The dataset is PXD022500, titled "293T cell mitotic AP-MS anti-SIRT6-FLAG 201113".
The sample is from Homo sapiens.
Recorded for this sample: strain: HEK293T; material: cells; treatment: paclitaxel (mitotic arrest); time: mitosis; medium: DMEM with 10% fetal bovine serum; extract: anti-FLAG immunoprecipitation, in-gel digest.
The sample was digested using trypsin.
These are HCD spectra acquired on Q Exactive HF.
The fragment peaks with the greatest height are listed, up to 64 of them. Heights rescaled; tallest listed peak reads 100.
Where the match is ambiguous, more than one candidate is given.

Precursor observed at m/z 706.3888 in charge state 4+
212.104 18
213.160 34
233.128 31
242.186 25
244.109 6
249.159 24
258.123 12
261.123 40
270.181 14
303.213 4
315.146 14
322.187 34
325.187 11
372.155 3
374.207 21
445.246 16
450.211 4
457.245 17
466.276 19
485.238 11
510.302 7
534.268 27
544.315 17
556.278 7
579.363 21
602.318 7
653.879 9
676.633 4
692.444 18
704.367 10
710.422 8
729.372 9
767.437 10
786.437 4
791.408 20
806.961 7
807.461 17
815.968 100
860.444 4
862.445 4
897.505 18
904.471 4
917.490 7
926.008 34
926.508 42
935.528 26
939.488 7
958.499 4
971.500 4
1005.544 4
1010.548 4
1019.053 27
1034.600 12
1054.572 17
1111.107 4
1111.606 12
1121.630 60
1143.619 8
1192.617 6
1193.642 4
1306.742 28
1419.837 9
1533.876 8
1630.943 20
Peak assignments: 303.213 [y2 +KR]; 466.276 [y3 +Y]; 579.363 [y4 +I]; 692.444 [y5 +L]; 935.528 [y7 +NE]; 1034.600 [y8 +V]; 1121.630 [y9 +S]; 1306.742 [y10 +K[Carbamidomethyl]]; 653.879 [y10^2]; 1419.837 [y11 +L]; 710.422 [y11^2]; 1533.876 [y12 +N]; 767.437 [y12^2]; 1630.943 [y13 +P]; 815.968 [y13^2]; 544.315 [y13^3]; 897.505 [y14^2 +Y]; 926.008 [y15^2 +G]; 1019.053 [y16^2 +W]; 1054.572 [y17^2 +A]; 1111.107 [y18^2 +I]; 213.160 [b2 +IV]; 602.318 [b5 +EPY]; 786.437 [b7 +IA]; 1192.617 [b10 +WGY]; 806.961 [y13-H2O^2]; 807.461 [y13-NH3^2]; 917.490 [y15-NH3^2]; 1010.548 [y16-NH3^2]; 212.104 [PN internal]; 233.128 [PY-CO internal]; 244.109 [WG internal]; 258.123 [AW internal]; 261.123 [PY internal]; 315.146 [AWG internal]; 325.187 [PNL internal]; 374.207 [PYI internal]; 445.246 [PYIA internal]; 510.302 [PNLK[Carbamidomethyl] internal]; 534.268 [YIAW internal]; 926.508 [y15^2 M+1]
Putative IDs: {"IVEPYIAWGYPNLK[Carbamidomethyl]SVNELIYKR": "fairly confident, 90%"}
Modified residues: carbamidomethylation on K14
Elemental formula: C134H204N32O35
Theoretical neutral mass: 2821.5167 Da
Precursor error: +3.3 ppm
Bond coverage: 17 of 22
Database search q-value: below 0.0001
Taxon: Homo sapiens
Order not fixed by the main ion series: I1-V2, E3-Y5, N17-E18, K22-R23